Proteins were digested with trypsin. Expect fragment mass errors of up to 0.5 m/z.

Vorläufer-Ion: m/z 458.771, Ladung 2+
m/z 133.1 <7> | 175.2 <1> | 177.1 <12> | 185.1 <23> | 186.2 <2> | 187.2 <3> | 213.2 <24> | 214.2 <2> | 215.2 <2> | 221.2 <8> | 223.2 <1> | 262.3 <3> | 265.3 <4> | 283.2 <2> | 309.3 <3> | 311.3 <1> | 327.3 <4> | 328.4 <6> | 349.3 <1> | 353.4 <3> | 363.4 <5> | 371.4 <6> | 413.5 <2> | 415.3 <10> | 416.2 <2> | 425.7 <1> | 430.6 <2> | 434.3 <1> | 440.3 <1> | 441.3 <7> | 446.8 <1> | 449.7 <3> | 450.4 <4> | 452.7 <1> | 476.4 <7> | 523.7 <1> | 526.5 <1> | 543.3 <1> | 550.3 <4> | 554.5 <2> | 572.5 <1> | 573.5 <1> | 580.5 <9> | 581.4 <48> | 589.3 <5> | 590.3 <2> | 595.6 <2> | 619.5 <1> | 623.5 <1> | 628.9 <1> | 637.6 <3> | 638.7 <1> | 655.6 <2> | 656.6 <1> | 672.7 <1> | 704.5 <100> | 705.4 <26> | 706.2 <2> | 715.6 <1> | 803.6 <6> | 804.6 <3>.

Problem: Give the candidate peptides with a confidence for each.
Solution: {"IVDLITDK": "high"}

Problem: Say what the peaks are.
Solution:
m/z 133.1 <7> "none" | 175.2 <1> "none" | 177.1 <12> "none" | 185.1 <23> "a2" | 186.2 <2> "none" | 187.2 <3> "none" | 213.2 <24> "b2" | 214.2 <2> "none" | 215.2 <2> "none" | 221.2 <8> "none" | 223.2 <1> "none" | 262.3 <3> "y2" | 265.3 <4> "none" | 283.2 <2> "none" | 309.3 <3> "none" | 311.3 <1> "none" | 327.3 <4> "none" | 328.4 <6> "b3" | 349.3 <1> "none" | 353.4 <3> "none" | 363.4 <5> "y3" | 371.4 <6> "none" | 413.5 <2> "a4" | 415.3 <10> "none" | 416.2 <2> "none" | 425.7 <1> "none" | 430.6 <2> "none" | 434.3 <1> "none" | 440.3 <1> "none" | 441.3 <7> "b4" | 446.8 <1> "none" | 449.7 <3> "none" | 450.4 <4> "none" | 452.7 <1> "none" | 476.4 <7> "y4" | 523.7 <1> "none" | 526.5 <1> "none" | 543.3 <1> "none" | 550.3 <4> "none" | 554.5 <2> "b5" | 572.5 <1> "none" | 573.5 <1> "none" | 580.5 <9> "none" | 581.4 <48> "none" | 589.3 <5> "y5" | 590.3 <2> "y5 13C" | 595.6 <2> "none" | 619.5 <1> "none" | 623.5 <1> "none" | 628.9 <1> "none" | 637.6 <3> "none" | 638.7 <1> "none" | 655.6 <2> "b6" | 656.6 <1> "b6 13C" | 672.7 <1> "none" | 704.5 <100> "y6" | 705.4 <26> "y6 13C" | 706.2 <2> "none" | 715.6 <1> "none" | 803.6 <6> "y7" | 804.6 <3> "y7 13C".

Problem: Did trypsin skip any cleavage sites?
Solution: Missed cleavages: none.

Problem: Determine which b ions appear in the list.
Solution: b2, b3, b4, b5 and b6.